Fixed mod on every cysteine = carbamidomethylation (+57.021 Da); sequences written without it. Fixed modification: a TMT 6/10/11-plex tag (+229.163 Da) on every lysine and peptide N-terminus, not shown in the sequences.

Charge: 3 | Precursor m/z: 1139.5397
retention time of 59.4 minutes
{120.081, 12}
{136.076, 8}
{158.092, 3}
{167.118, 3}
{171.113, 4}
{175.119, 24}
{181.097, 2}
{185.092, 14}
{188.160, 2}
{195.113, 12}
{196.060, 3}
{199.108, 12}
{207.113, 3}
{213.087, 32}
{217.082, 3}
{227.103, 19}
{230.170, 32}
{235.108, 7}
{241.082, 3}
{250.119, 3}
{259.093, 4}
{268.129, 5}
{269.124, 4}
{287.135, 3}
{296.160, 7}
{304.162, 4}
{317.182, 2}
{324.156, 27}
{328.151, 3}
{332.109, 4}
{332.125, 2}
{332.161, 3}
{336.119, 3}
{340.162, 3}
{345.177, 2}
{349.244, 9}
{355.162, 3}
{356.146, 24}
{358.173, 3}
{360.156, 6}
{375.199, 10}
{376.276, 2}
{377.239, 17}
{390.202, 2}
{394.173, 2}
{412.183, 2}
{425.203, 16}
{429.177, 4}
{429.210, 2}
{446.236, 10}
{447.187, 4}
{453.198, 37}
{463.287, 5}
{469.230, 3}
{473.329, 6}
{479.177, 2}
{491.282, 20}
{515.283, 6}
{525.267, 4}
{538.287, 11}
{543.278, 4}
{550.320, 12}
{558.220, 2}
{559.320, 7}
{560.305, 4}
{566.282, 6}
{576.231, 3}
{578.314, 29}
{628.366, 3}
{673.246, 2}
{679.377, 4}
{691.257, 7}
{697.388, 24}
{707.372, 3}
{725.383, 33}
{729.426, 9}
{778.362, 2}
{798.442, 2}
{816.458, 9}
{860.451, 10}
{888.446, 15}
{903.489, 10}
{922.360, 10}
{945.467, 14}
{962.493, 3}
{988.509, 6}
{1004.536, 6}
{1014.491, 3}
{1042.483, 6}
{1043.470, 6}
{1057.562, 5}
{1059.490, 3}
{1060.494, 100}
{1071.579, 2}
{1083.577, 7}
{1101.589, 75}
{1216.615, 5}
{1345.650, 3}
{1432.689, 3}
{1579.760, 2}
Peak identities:
ion	m/z
imm. F	120.081
imm. Y	136.076
y1-NH3	158.092
internal PP-CO	167.118
internal GL	171.113
y1	175.119
internal PT-H2O	181.097
internal DP-CO	185.092
internal PP	195.113
internal PT	199.108
internal SF-CO	207.113
internal DP	213.087
internal SE	217.082
internal PE	227.103
intact tag	230.170
internal SF	235.108
internal EE-H2O	241.082
internal EE	259.093
y2-NH3	287.135
y2	304.162
internal PPE	324.156
internal SED	332.109
internal YGD	336.119
internal SSGL	345.177
a1	349.244
internal PEE	356.146
y3-NH3	358.173
internal PDF	360.156
y3	375.199
b1	377.239
y4-NH3	429.210
y4	446.236
internal PDFS	447.187
internal PPEE	453.198
a2	463.287
internal PEEL	469.230
internal DFSE	479.177
b2	491.282
internal PTSSGL	543.278
a3	550.320
y5	559.320
b3-H2O	560.305
internal PPEEL	566.282
internal PDFSE	576.231
b3	578.314
internal PDFSED	691.257
a4	697.388
b4-H2O	707.372
b4	725.383
y7	729.426
y8-H2O	798.442
y8	816.458
a5	860.451
b5	888.446
y9	903.489
b6	945.467
y10	1004.536
b7-H2O	1042.483
b7-NH3	1043.470
b7	1060.494
y11-H2O	1083.577
y11	1101.589
y12	1216.615
y13	1345.650
y14	1432.689
y15	1579.760
Putative peptide: FNSFYGDPPEELPDFSEDPTSSGLLAAER (0.99)
Molecular formula: C150[13C]4H223N34[15N]O53 | Theoretical neutral mass: 3415.5935 Da | Precursor error: +1.1 ppm | Intensity explained: 85% | Order not shown by the fragments: P8-D14, G23-L24

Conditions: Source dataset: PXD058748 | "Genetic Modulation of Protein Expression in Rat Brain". The sample derives from Rattus norvegicus. Sample conditions: material: whole brain. The digestion used trypsin. Data were collected with HCD fragmentation on Orbitrap Fusion.